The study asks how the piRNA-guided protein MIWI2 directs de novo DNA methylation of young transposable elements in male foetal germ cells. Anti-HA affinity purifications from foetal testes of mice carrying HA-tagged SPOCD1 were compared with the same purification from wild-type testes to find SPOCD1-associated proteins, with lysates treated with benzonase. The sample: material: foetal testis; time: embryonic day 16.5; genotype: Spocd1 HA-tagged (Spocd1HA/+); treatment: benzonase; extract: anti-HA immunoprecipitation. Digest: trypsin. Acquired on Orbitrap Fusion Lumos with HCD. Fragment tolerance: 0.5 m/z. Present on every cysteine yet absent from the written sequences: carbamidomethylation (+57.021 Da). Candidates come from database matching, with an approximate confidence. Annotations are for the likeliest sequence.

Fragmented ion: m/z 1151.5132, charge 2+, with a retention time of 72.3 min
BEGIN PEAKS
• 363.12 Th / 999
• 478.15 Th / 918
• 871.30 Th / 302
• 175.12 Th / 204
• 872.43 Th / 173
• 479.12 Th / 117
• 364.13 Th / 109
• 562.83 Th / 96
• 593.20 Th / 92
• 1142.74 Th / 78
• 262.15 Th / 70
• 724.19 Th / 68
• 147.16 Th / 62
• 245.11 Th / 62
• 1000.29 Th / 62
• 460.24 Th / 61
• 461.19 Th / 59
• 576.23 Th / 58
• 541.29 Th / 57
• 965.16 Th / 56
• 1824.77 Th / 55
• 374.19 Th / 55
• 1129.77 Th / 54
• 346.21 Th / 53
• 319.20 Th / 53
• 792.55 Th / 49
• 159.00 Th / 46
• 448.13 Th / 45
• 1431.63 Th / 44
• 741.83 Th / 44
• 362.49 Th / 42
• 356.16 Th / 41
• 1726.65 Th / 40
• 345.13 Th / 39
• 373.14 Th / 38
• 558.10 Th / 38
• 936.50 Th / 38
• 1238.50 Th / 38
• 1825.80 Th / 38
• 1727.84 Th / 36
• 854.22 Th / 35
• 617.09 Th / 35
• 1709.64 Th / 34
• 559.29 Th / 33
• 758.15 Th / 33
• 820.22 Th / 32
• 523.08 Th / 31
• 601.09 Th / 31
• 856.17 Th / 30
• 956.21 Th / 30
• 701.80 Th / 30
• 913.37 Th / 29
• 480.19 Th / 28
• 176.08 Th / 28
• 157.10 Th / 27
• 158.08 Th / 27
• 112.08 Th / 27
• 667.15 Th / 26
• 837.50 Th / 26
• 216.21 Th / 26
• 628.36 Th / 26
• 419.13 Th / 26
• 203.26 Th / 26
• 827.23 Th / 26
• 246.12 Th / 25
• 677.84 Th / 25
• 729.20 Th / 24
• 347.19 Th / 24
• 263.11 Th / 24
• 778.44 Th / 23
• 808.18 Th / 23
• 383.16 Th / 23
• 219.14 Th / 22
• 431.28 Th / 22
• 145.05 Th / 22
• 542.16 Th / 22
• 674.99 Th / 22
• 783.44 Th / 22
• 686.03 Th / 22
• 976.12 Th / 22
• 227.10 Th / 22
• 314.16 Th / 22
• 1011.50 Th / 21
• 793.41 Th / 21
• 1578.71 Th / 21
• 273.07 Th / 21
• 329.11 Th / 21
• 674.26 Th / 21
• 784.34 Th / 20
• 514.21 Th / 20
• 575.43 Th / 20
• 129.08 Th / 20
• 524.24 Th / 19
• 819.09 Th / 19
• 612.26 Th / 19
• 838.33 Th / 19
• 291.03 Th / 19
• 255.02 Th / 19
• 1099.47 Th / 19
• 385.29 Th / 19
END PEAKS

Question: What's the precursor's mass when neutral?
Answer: 2301.012 Da, i.e. (m/z − 1.00728) × 2.

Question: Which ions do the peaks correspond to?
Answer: y1 +R = 175.12, y2 +S = 262.15, y3 +T = 363.12, y4 +D = 478.15, y5 +D = 593.20, y6 +M = 724.19, y7 +F = 871.30, y8 +E = 1000.29, y9 +V = 1099.47, y10^2+ +R = 628.36, y11^2+ +V = 677.84, y12^2+ +Q = 741.83, y15^2+ +QCT = 936.50, b2 +TG = 159.00, b4 +SQ = 374.19, b8 = 820.22, b13 = 1431.63, b14 +F = 1578.71, b15 +M = 1709.64, b16 +D = 1824.77, y1-H2O = 157.10, y2-NH3 = 245.11, y3-H2O = 345.13, y4-H2O = 460.24, y5-NH3 = 576.23, y7-NH3 = 854.22, y10-NH3 = 1238.50, y14-NH3 = 1726.65, b4-H2O = 356.16, b6-H2O = 541.29, y3 isotope = 364.13, y4 isotope = 479.12, y7 isotope = 872.43, y14-NH3 isotope = 1727.84, b16 isotope = 1825.80

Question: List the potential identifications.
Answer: TGSQGQCTQVRVEFMDDTSR (99%)

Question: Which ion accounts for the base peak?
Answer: m/z 363.12 is due to y3, that is, the last 3 residues (TSR), charge 1+.

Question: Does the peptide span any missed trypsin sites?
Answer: Uncut after R11; total 1.

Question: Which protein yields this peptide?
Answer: Small ribosomal subunit protein eS28 (Rps28, P62858), residues 21 to 40.